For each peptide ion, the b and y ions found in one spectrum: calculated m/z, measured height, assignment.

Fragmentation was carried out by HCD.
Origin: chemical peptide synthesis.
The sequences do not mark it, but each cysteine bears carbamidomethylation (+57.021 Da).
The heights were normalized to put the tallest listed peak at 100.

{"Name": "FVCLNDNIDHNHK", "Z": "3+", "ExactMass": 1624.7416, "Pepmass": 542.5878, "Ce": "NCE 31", "peakList": [[147.113, 8, "y1"], [247.144, 24, "b2"], [268.140, 2, "y4^2"], [284.172, 9, "y2"], [398.215, 10, "y3"], [407.175, 12, "b3"], [439.217, 3, "y7^2"], [496.731, 6, "y8^2"], [535.274, 21, "y4"], [553.752, 22, "y9^2"], [610.294, 28, "y10^2"], [650.300, 27, "y5"], [690.310, 100, "y11^2"], [739.844, 15, "y12^2"], [749.329, 2, "b6"], [763.385, 7, "y6"], [877.427, 18, "y7"], [992.454, 12, "y8"], [1106.497, 26, "y9"], [1219.581, 3, "y10"]]}

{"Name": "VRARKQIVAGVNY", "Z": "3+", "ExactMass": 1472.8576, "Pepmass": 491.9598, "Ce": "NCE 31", "peakList": [[182.081, 31, "y1"], [256.177, 1, "b2"], [296.124, 9, "y2"], [306.209, 1, "b5^2"], [370.238, 1, "b6^2"], [426.780, 1, "b7^2"], [476.314, 5, "b8^2"], [483.315, 1, "b4"], [511.833, 8, "b9^2"], [540.343, 100, "b10^2"], [589.878, 65, "b11^2"], [611.410, 3, "b5"], [646.899, 81, "b12^2"], [1079.680, 1, "b10"]]}

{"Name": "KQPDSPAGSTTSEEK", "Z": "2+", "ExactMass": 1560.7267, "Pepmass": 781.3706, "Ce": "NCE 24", "peakList": [[147.113, 1, "y1"], [257.161, 2, "b2"], [276.155, 1, "y2"], [405.198, 1, "y3"], [469.241, 1, "b4"], [492.230, 1, "y4"], [503.738, 1, "y10^2"], [556.273, 1, "b5"], [593.278, 1, "y5"], [653.294, 2, "y13^2"], [694.325, 1, "y6"], [708.318, 2, "b14^2"], [717.323, 2, "y14^2"], [724.362, 1, "b7"], [781.357, 100, "y7"], [781.384, 100, "b8"], [838.379, 1, "y8"], [909.416, 1, "y9"], [1006.469, 1, "y10"], [1070.511, 1, "b11"], [1093.501, 1, "y11"], [1157.543, 1, "b12"], [1208.528, 1, "y12"], [1286.586, 1, "b13"], [1305.580, 9, "y13"], [1415.629, 1, "b14"], [1433.639, 1, "y14"]]}

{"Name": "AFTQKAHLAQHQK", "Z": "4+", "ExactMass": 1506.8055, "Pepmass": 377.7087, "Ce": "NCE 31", "peakList": [[147.113, 43, "y1"], [219.113, 24, "b2"], [275.171, 29, "y2"], [354.205, 14, "y9^3"], [362.709, 20, "y6^2"], [412.230, 55, "y3"], [430.574, 14, "y11^3"], [431.238, 50, "y7^2"], [449.251, 16, "b8^2"], [466.757, 41, "y8^2"], [530.804, 51, "y9^2"], [540.289, 26, "y4"], [594.833, 20, "y10^2"], [611.326, 100, "y5"], [645.357, 22, "y11^2"], [724.410, 52, "y6"], [861.469, 27, "y7"], [932.506, 21, "y8"]]}

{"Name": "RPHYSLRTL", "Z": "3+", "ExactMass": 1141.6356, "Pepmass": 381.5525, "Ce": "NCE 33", "peakList": [[127.584, 1, "b2^2"], [132.102, 5, "y1"], [196.114, 17, "b3^2"], [233.150, 6, "y2"], [254.161, 100, "b2"], [277.645, 3, "b4^2"], [321.161, 4, "b5^2"], [376.719, 1, "y6^2"], [377.703, 1, "b6^2"], [389.251, 16, "y3"], [391.220, 69, "b3"], [445.248, 11, "y7^2"], [493.775, 1, "y8^2"], [502.335, 24, "y4"], [506.278, 1, "b8^2"], [554.283, 1, "b4"], [589.367, 91, "y5"], [641.315, 2, "b5"], [752.430, 41, "y6"], [889.489, 1, "y7"], [986.542, 1, "y8"]]}

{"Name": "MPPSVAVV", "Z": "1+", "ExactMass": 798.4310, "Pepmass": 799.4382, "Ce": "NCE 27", "peakList": [[217.155, 3, "y2"], [229.101, 23, "b2"], [326.153, 11, "b3"], [413.185, 15, "b4"], [512.254, 40, "b5"], [571.345, 19, "y6"], [583.291, 78, "b6"], [668.398, 57, "y7"], [682.359, 100, "b7"]]}

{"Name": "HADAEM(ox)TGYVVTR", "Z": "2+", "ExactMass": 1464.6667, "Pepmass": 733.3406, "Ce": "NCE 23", "peakList": [[175.119, 6, "y1"], [209.103, 100, "b2"], [276.167, 7, "y2"], [324.130, 26, "b3"], [375.235, 12, "y3"], [395.167, 21, "b4"], [524.210, 15, "b5"], [637.367, 6, "y5"], [664.811, 8, "y12^2"], [671.245, 8, "b6"], [694.388, 14, "y6"], [772.293, 8, "b7"], [795.436, 10, "y7"], [942.471, 6, "y8"], [1071.514, 14, "y9"], [1091.446, 12, "b10"], [1142.551, 16, "y10"], [1257.578, 51, "y11"], [1328.615, 17, "y12"]]}

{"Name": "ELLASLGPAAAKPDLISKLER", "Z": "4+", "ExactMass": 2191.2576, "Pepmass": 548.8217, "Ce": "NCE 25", "peakList": [[175.119, 4, "y1"], [243.134, 31, "b2"], [249.157, 4, "y6^3"], [356.218, 7, "b3"], [429.774, 5, "y7^2"], [503.631, 17, "y14^3"], [522.638, 83, "y15^3"], [560.333, 43, "y16^3"], [589.344, 100, "y17^3"], [613.023, 97, "y18^3"], [650.718, 35, "y19^3"], [754.943, 23, "y14^2"], [783.454, 27, "y15^2"], [883.512, 10, "y17^2"]]}

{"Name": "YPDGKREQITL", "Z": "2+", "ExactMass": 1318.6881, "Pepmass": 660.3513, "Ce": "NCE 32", "peakList": [[132.102, 11, "y1"], [233.150, 26, "y2"], [261.123, 9, "b2"], [376.150, 14, "b3"], [472.780, 20, "y8^2"], [487.738, 17, "b8^2"], [530.293, 51, "y9^2"], [544.280, 46, "b9^2"], [561.267, 6, "b5"], [578.820, 100, "y10^2"], [594.804, 38, "b10^2"], [759.436, 9, "y6"], [974.469, 12, "b8"], [1059.579, 50, "y9"], [1087.553, 16, "b9"], [1156.632, 22, "y10"]]}

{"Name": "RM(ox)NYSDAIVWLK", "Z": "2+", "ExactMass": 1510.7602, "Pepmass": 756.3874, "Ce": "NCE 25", "peakList": [[147.113, 32, "y1"], [260.197, 45, "y2"], [427.677, 8, "b7^2"], [446.276, 64, "y3"], [484.219, 26, "b8^2"], [533.753, 51, "b9^2"], [545.345, 22, "y4"], [626.793, 48, "b10^2"], [658.429, 2, "y5"], [683.335, 19, "b11^2"], [729.466, 36, "y6"], [783.309, 36, "b6"], [854.346, 12, "b7"], [931.525, 1, "y8"], [967.430, 38, "b8"], [1066.499, 100, "b9"], [1252.578, 38, "b10"], [1355.666, 2, "y11"], [1365.662, 23, "b11"]]}

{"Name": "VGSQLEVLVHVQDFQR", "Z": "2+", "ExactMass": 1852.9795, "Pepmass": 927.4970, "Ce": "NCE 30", "peakList": [[157.097, 2, "b2"], [175.119, 19, "y1"], [244.129, 2, "b3"], [303.178, 3, "y2"], [372.188, 9, "b4"], [450.246, 27, "y3"], [485.272, 7, "b5"], [565.273, 11, "y4"], [614.314, 18, "b6"], [620.844, 3, "y10^2"], [685.365, 4, "y11^2"], [693.331, 28, "y5"], [713.383, 14, "b7"], [741.907, 6, "y12^2"], [792.400, 31, "y6"], [826.467, 12, "b8"], [849.452, 11, "y14^2"], [877.963, 9, "y15^2"], [925.535, 4, "b9"], [929.459, 100, "y7"], [1028.527, 66, "y8"], [1062.594, 11, "b10"], [1141.611, 69, "y9"], [1161.663, 3, "b11"], [1240.680, 40, "y10"], [1369.722, 41, "y11"], [1404.748, 7, "b13"], [1482.806, 14, "y12"]]}

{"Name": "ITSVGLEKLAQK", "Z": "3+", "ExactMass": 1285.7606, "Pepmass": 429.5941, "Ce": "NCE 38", "peakList": [[147.113, 77, "y1"], [215.139, 34, "b2"], [230.150, 3, "y4^2"], [275.171, 21, "y2"], [346.208, 53, "y3"], [358.719, 2, "y6^2"], [415.261, 11, "y7^2"], [443.771, 60, "y8^2"], [458.261, 5, "b5"], [459.293, 60, "y4"], [493.306, 29, "y9^2"], [536.822, 10, "y10^2"], [587.388, 45, "y5"], [716.430, 52, "y6"], [828.483, 5, "b8"], [829.514, 18, "y7"], [886.536, 100, "y8"], [985.604, 13, "y9"]]}

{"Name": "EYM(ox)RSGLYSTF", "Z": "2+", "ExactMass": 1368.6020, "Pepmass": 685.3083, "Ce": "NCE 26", "peakList": [[166.086, 50, "y1"], [267.134, 83, "y2"], [293.113, 5, "b2"], [354.166, 20, "y3"], [427.197, 4, "b7^2"], [440.149, 2, "b3"], [508.729, 16, "b8^2"], [517.229, 10, "y4"], [539.255, 2, "y9^2"], [552.245, 11, "b9^2"], [596.250, 6, "b4"], [602.769, 5, "b10^2"], [620.787, 2, "y10^2"], [683.282, 7, "b5"], [740.303, 9, "b6"], [853.387, 65, "b7"], [930.468, 8, "y8"], [1016.451, 100, "b8"], [1077.503, 12, "y9"], [1103.483, 59, "b9"], [1204.530, 22, "b10"]]}

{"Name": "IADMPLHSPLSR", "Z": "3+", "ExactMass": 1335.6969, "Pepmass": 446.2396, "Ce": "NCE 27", "peakList": [[175.119, 4, "y1"], [185.128, 18, "b2"], [236.648, 1, "y4^2"], [300.155, 8, "b3"], [348.693, 22, "y6^2"], [389.699, 1, "b7^2"], [405.235, 4, "y7^2"], [453.761, 79, "y8^2"], [472.288, 19, "y4"], [519.282, 43, "y9^2"], [528.249, 1, "b5"], [559.320, 31, "y5"], [576.795, 54, "y10^2"], [612.314, 100, "y11^2"], [696.379, 24, "y6"], [809.463, 8, "y7"], [906.516, 20, "y8"]]}